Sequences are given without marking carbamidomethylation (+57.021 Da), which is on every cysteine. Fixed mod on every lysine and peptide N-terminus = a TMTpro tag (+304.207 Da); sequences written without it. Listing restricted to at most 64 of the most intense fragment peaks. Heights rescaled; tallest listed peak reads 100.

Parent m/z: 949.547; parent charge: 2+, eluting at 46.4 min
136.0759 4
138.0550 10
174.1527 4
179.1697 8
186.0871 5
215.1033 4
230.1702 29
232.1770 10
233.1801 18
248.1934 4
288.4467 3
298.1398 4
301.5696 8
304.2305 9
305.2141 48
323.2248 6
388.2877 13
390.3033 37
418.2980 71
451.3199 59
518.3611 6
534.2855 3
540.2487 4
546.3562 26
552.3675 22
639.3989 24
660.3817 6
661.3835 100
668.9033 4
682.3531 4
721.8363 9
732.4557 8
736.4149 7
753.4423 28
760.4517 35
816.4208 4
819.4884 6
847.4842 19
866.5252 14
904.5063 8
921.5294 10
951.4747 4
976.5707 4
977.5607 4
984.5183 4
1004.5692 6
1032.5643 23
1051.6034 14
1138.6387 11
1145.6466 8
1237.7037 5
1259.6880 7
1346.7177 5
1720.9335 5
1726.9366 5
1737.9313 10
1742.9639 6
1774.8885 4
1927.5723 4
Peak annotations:
- 451.3199: y1
- 552.3675: y2
- 639.3989: y3
- 753.4423: y4
- 866.5252: y5
- 1051.6034: y7
- 1138.6387: y8
- 1237.7037: y9
- 418.2980: b1
- 546.3562: b2
- 661.3835: b3
- 760.4517: b4
- 847.4842: b5
- 904.5063: b6
- 1032.5643: b7
- 1145.6466: b8
- 1259.6880: b9
- 1346.7177: b10
- 736.4149: y4-NH3
- 976.5707: y6-H2O
- 977.5607: y6-NH3
- 390.3033: a1
- 518.3611: a2
- 732.4557: a4
- 819.4884: a5
- 1004.5692: a7
- 186.0871: int GQ
- 215.1033: int DV
- 305.2141: tag ion
Possible identities:
1. LQDVSGQLNSTK: almost certain
Formula: C69[13C]14H142N18[15N]4O27
Calculated monoisotopic mass: 1897.0766 Da
Explained intensity: 74%
Backbone bonds with an ion: 11 of 11
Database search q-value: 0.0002
Source protein: Bromodomain-containing protein 2 (Brd2, Q6MGA9)
Position in protein: 738-749

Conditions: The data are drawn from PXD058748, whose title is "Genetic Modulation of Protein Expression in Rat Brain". The sample derives from Rattus norvegicus. Experimental condition: material: whole brain. Proteins were digested with trypsin. The instrument in this experiment was Orbitrap Fusion; ions were fragmented by HCD.